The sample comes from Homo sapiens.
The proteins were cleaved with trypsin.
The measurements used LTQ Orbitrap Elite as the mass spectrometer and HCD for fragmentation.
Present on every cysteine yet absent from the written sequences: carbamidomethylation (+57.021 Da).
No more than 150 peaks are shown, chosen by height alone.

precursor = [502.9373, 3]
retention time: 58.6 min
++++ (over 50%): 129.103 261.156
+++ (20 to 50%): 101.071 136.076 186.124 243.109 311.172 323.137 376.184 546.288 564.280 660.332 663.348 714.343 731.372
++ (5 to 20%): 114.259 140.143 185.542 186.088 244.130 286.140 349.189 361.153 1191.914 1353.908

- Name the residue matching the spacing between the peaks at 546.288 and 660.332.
  The spacing of 114.044 matches asparagine (N), whose residue mass is 114.043.

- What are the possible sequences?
  1) GKYSQVLANGLDNK [0.99]

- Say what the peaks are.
  129.103 y1-18 | 261.156 y2 | 663.348 b6 | 376.184 y3 | 564.280 b5 | 546.288 y5 | 660.332 y6 | 243.109 internal ANG | 186.124 b2 | 101.071 immonium Q | 731.372 y7 | 136.076 immonium Y | 714.343 y7-17 | 186.088 internal AN | 286.140 internal GLD | 244.130 y2-17 | 349.189 b3

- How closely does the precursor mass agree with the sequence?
  Using the theoretical m/z of 502.9352, one obtains an error of +4.2 ppm.

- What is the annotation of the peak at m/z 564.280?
  That's b5 at m/z 564.280, in other words the first 5 residues (GKYSQ), charge 1+.